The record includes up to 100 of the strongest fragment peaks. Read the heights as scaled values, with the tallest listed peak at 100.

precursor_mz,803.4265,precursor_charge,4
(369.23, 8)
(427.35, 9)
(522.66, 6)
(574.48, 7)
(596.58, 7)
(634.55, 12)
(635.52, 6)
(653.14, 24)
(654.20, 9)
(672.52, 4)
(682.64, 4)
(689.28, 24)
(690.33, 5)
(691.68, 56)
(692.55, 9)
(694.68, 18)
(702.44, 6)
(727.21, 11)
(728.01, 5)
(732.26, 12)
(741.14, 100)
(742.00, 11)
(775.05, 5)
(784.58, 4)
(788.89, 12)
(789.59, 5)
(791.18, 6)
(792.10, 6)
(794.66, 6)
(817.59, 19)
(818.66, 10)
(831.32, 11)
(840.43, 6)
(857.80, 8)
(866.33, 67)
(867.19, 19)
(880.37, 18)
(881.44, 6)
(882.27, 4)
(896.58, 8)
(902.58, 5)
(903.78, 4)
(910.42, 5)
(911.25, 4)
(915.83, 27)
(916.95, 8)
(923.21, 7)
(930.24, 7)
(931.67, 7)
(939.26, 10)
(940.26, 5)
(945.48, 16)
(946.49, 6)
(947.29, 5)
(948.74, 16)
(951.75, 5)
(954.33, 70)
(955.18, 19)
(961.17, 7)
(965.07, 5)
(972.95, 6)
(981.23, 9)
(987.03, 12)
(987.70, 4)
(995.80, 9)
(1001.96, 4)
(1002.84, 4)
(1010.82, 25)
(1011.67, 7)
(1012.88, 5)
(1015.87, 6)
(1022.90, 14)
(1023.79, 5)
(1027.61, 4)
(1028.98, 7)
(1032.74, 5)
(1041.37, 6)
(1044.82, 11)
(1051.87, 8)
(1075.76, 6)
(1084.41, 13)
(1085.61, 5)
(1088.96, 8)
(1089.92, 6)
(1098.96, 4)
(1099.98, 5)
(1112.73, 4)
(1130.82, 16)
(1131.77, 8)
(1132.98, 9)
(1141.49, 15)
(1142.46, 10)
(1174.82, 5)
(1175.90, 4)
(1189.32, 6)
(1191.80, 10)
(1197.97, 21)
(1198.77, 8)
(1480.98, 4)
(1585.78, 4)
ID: RPDLTFATLDHNVPTIDIFNIKDEIANK [99%]
Monoisotopic mass: 3209.6721 Da
Share of listed intensity explained: 56%
From protein: 3-isopropylmalate dehydratase large subunit (leuC, A6QIQ5)
Protein's organism: Staphylococcus aureus
Fragment assignments: 369.23 [b_3] | 427.35 [y_4-H2O] | 574.48 [y_5] | 634.55 [b_11²⁺] | 653.14 [y_11²⁺] | 689.28 [y_6] | 690.33 [y_6 iso1] | 691.68 [b_12²⁺] | 694.68 [y_18³⁺] | 741.14 [b_13²⁺] | 784.58 [b_7-NH3] | 789.59 [b_14²⁺] | 817.59 [y_7] | 818.66 [y_7 iso1] | 831.32 [b_15-H2O²⁺] | 866.33 [y_15²⁺] | 896.58 [b_16²⁺] | 902.58 [b_8] | 915.83 [y_16²⁺] | 954.33 [b_17²⁺] | 1010.82 [b_18²⁺] | 1015.87 [b_9] | 1027.61 [y_9-NH3] | 1041.37 [y_18²⁺] | 1044.82 [y_9] | 1084.41 [b_19²⁺] | 1098.96 [y_19²⁺] | 1112.73 [b_10-H2O] | 1130.82 [b_10] | 1131.77 [b_10 iso1] | 1141.49 [b_20²⁺] | 1191.80 [y_10] | 1197.97 [b_21²⁺] | 1480.98 [b_13]

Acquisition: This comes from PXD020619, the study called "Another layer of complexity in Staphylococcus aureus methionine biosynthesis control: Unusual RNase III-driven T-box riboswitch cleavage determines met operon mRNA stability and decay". The sample was prepared from Staphylococcus aureus subsp. aureus str. Newman. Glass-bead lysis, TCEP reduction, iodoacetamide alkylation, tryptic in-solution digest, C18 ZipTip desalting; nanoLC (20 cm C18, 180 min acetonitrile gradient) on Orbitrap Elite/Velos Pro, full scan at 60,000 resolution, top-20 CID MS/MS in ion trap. Sample details: strain: Newman; material: cells; medium: chemically defined medium without methionine; treatment: methionine addition after methionine deprivation; dose: 10 mM methionine; time: 60 min after methionine addition; method: Orbitrap Elite, label-free. Proteolysis: trypsin. The peptide ions were fragmented by CID. Fragments were measured at unit resolution, so match them within 0.5 m/z.